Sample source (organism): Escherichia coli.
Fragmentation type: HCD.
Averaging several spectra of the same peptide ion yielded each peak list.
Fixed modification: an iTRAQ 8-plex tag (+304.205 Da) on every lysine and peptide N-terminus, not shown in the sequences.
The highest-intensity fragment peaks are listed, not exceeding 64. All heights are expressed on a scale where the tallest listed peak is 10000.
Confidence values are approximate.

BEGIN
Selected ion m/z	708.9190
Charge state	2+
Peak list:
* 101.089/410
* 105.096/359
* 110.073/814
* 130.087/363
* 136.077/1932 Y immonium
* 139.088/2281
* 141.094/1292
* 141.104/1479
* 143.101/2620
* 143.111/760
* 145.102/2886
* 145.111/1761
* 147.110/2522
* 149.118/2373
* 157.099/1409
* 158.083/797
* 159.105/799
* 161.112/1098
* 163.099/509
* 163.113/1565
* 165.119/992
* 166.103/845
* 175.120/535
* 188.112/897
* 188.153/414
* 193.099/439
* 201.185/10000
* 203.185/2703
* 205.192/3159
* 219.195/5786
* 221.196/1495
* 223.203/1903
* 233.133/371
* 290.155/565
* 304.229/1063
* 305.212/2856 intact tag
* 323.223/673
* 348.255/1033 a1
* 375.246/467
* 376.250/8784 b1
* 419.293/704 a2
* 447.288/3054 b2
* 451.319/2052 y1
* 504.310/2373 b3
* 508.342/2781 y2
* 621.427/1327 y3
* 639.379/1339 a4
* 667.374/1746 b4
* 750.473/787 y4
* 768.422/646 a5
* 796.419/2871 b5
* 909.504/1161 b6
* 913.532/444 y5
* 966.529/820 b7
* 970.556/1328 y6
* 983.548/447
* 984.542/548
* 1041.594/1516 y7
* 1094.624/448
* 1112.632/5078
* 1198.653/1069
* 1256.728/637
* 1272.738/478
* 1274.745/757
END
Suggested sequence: AAGYELGK (very strong)
Elemental formula: C50[13C]14H105N15[15N]2O18 | Organism: Escherichia coli